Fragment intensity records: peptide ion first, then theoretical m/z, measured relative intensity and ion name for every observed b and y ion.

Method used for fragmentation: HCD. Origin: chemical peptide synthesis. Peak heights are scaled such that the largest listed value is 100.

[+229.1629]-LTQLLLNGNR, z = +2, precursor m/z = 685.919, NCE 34
[175.12]=33 "y1"
[343.25]=67 "b1"
[444.30]=17 "b2"
[572.36]=33 "b3"
[685.44]=100 "b4"
[798.53]=50 "b5"
[911.61]=17 "b6"
[1028.58]=50 "y9"

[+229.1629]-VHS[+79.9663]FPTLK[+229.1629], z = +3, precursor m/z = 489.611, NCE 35
[233.65]=8 "b2(2+)"
[317.15]=9 "b3(2+)"
[329.24]=15 "b1"
[344.23]=46 "y4(2+)"
[376.28]=51 "y1"
[466.30]=14 "b2"
[489.36]=100 "y2"
[590.41]=54 "y3"
[687.46]=48 "y4"

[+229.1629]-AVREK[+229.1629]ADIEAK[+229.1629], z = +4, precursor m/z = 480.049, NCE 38
[278.69]=2 "b3(2+)"
[301.21]=2 "b1"
[348.23]=1 "b5(3+)"
[371.91]=1 "b6(3+)"
[376.28]=18 "y1"
[400.28]=3 "b2"
[410.25]=100 "b7(3+)"
[447.31]=23 "y2"
[447.95]=2 "b8(3+)"
[490.96]=10 "b9(3+)"
[514.64]=1 "b10(3+)"
[576.36]=11 "y3"
[614.87]=8 "b7(2+)"
[616.88]=1 "y7(2+)"
[681.41]=2 "y8(2+)"
[689.44]=29 "y4"
[735.94]=3 "b9(2+)"
[771.46]=2 "b10(2+)"
[804.47]=4 "y5"
[875.50]=1 "y6"

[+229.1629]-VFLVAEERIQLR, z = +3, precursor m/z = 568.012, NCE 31
[175.12]=23 "y1"
[288.20]=3 "y2"
[329.24]=9 "b1"
[343.23]=20 "y5(2+)"
[407.75]=100 "y6(2+)"
[416.26]=4 "y3"
[476.31]=12 "b2"
[507.79]=1 "y8(2+)"
[529.35]=9 "y4"
[557.32]=2 "y9(2+)"
[587.35]=7 "b8(2+)"
[589.39]=30 "b3"
[613.86]=3 "y10(2+)"
[643.89]=3 "b9(2+)"
[687.40]=18 "y11(2+)"
[688.46]=19 "b4"
[707.92]=22 "b10(2+)"
[759.50]=13 "b5"
[764.46]=20 "b11(2+)"
[888.54]=31 "b6"
[1017.58]=5 "b7"

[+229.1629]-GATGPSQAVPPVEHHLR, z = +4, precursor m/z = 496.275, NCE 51
[175.12]=22 "y1"
[213.13]=2 "y3(2+)"
[281.66]=5 "y4(2+)"
[287.19]=21 "b1"
[288.20]=12 "y2"
[346.19]=2 "y5(2+)"
[358.23]=33 "b2"
[395.72]=4 "y6(2+)"
[425.26]=17 "y3"
[444.25]=8 "y7(2+)"
[459.28]=45 "b3"
[492.77]=2 "y8(2+)"
[516.30]=100 "b4"
[562.32]=25 "y4"
[613.35]=2 "b5"
[685.37]=2 "y12(2+)"
[691.36]=20 "y5"
[700.38]=5 "b6"
[790.43]=14 "y6"
[828.44]=4 "b7"
[887.48]=21 "y7"
[984.54]=6 "y8"